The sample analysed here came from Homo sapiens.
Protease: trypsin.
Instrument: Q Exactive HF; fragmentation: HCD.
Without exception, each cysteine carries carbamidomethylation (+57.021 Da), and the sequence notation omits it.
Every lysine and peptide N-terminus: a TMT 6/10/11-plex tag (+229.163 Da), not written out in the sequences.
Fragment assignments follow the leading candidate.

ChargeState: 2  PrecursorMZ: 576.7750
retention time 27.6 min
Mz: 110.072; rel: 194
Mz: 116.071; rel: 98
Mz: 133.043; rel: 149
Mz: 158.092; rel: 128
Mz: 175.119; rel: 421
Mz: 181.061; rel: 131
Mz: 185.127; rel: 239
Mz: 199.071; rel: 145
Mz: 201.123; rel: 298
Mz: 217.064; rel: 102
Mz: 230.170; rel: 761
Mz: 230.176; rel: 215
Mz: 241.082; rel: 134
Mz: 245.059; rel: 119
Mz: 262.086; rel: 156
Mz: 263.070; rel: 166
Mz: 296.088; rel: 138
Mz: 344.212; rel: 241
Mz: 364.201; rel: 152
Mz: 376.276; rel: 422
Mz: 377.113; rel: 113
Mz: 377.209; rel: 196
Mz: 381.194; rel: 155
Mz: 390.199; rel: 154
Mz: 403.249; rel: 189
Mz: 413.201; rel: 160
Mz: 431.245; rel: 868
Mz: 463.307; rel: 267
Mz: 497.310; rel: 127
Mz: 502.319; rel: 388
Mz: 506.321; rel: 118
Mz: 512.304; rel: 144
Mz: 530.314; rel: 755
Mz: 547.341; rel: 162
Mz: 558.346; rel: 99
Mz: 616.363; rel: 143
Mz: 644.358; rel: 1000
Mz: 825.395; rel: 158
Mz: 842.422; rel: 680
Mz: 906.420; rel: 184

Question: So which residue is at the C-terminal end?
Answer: Aspartate, D.

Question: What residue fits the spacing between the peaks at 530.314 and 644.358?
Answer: A gap of 114.044 fits asparagine (N), residue mass 114.043.

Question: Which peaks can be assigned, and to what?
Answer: 344.212 (b1 +N), 431.245 (b2 +S), 530.314 (b3 +V), 644.358 (b4 +N), 906.420 (b6 +M(ox)D), 512.304 (b3-H2O), 842.422 (b6-CH4SO), 403.249 (a2), 502.319 (a3), 616.363 (a4), 377.113 (NM(ox)D internal), 230.170 (whole tag)

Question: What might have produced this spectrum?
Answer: NSVNM(ox)DLD (probable, 95%)

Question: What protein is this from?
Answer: Heat shock protein 105 kDa (HSPH1, Q92598), residues 851 to 858.

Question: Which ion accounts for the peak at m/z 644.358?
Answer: m/z 644.358 is due to b4, that is, the first 4 residues (NSVN), charge 1+.

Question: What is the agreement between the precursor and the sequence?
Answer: Calculation gives m/z 576.7738, hence an error of +2.0 ppm.

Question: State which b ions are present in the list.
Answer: b1, b2, b3, b4 and b6.